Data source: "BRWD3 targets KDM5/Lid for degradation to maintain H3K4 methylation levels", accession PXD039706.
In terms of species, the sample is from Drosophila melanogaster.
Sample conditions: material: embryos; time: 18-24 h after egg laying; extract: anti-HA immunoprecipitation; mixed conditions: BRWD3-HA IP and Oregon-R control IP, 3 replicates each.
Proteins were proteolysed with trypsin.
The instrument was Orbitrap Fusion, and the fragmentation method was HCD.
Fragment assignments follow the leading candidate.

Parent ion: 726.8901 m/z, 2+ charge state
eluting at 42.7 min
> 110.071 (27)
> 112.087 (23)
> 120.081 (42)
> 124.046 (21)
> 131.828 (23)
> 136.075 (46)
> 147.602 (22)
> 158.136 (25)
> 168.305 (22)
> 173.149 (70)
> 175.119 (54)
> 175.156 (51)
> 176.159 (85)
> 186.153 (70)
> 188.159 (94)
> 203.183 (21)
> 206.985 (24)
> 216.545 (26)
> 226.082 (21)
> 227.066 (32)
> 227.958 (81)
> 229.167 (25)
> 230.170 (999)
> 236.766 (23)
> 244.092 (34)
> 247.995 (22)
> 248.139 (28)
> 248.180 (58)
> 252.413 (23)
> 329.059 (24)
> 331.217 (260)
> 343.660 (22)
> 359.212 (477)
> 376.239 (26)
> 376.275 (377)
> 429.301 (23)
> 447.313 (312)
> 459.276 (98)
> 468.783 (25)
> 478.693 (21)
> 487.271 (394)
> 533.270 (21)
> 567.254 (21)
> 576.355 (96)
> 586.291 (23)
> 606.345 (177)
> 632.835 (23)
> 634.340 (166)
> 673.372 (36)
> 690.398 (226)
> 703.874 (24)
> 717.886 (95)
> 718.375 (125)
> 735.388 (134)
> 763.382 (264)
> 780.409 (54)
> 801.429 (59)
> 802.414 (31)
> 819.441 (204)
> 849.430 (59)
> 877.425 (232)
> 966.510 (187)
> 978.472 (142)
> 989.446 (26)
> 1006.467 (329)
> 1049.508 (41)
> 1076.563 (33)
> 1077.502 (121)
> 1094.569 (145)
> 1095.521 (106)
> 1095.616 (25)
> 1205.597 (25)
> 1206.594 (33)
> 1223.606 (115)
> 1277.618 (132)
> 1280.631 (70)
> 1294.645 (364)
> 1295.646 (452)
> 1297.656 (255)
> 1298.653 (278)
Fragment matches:
ion	m/z
y1	376.275
y2	447.313
y3	576.355
y4	690.398
y5	819.441
y6	966.510
y7	1094.569
b1	359.212
b2	487.271
b3	634.340
b4	763.382
b5	877.425
b6	1006.467
b7	1077.502
y2-H2O	429.301
y4-NH3	673.372
y5-H2O	801.429
y5-NH3	802.414
y7-H2O	1076.563
b6-NH3	989.446
a1	331.217
a2	459.276
a3	606.345
a4	735.388
a5	849.430
a6	978.472
a7	1049.508
precursor-H2O++	717.886
precursor-NH3++	718.375
EN-H2O internal	226.082
EN internal	244.092
imm. F	120.081
cleaved tag	230.170
Ranking:
1. [+229.1629]-EQFENEAK[+229.1629] (secure, 99%)
Modifications: a TMT 6/10/11-plex tag on the N-terminus and a TMT 6/10/11-plex tag on K8; Formula: C58[13C]8H103N13[15N]2O21; Error: -0.4 ppm; Intensity explained: 66%; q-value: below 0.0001; From protein: MIP05539p (Dmel\CG31195, Q8IN49); Neutral mass: 1451.766 Da; Order not fixed by the main ion series: none